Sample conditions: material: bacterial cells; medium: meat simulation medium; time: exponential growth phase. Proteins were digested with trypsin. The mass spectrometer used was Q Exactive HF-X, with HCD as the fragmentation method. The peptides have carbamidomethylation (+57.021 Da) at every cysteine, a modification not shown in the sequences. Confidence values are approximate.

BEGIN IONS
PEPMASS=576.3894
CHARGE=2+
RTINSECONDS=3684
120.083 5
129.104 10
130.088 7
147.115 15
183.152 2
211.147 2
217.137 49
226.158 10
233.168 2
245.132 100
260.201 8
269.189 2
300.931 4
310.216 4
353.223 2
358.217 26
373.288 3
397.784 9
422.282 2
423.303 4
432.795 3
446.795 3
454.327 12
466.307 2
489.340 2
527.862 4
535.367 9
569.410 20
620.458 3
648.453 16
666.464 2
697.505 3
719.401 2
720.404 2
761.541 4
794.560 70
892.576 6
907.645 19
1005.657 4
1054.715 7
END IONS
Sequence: PFLPKPVLLK 99%
Mods: none | Molecular formula: C59H98N12O11 | Mass error: +14.3 ppm | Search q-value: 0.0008 | Protein match: Probable glycine dehydrogenase (decarboxylating) subunit 2 (gcvPB, A0A2X0QD22) | Location: 297-306 | Protein's organism: Brochothrix thermosphacta | Cleavage: one end was not made by the enzyme | Order taken from the database: P6-V7
Ion assignments:
147.12 y1
260.20 y2
373.29 y3
569.41 y5
697.51 y6
794.56 y7
397.78 y7²⁺
907.65 y8
454.33 y8²⁺
1054.72 y9
527.86 y9²⁺
245.13 b2
358.22 b3
892.58 b8
446.80 b8²⁺
1005.66 b9
129.10 y1-H2O
130.09 y1-NH3
217.14 a2
183.15 internal LP-CO
211.15 internal LP
226.16 internal PK
310.22 internal PVL
422.28 internal PKPV
423.30 internal PVLL
535.37 internal PKPVL
648.45 internal PKPVLL
120.08 imm F